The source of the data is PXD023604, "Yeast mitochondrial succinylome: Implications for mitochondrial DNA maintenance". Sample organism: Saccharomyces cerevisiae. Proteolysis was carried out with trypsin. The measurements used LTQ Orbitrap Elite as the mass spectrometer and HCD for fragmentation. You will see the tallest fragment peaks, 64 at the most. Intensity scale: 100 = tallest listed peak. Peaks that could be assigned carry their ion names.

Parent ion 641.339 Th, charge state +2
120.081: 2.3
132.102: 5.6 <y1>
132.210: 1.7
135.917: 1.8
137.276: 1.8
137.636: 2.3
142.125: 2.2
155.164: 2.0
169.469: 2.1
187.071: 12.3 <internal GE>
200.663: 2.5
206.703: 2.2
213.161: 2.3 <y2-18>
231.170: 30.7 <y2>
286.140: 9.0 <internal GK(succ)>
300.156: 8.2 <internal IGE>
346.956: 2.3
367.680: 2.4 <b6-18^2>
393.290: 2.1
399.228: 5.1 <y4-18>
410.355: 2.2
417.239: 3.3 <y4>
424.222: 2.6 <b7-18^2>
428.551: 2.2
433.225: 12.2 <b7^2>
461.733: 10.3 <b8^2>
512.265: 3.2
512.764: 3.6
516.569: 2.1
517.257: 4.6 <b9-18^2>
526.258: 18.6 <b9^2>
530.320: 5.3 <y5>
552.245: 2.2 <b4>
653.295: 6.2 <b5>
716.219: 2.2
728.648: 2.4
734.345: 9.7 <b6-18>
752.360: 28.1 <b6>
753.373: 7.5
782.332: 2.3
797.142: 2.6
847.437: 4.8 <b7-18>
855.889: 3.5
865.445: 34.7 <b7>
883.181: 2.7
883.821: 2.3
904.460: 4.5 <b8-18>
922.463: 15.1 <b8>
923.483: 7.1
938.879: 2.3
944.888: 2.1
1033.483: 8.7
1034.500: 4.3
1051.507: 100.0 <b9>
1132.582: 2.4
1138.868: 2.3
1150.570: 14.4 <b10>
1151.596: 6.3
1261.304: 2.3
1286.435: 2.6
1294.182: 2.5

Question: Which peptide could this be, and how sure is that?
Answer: EHGK(succ)TVIGEVL
Probability correct: 0.90

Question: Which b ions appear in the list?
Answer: b4, b5, b6, b7, b8, b9 and b10.

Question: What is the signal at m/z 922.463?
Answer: Ion: b8. m/z: 922.463. Corresponds to the first 8 residues (EHGKTVIG), charge 1+.

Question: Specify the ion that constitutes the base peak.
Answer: m/z 1051.507 is assigned as b9, that is, the first 9 residues (EHGKTVIGE), charge 1+.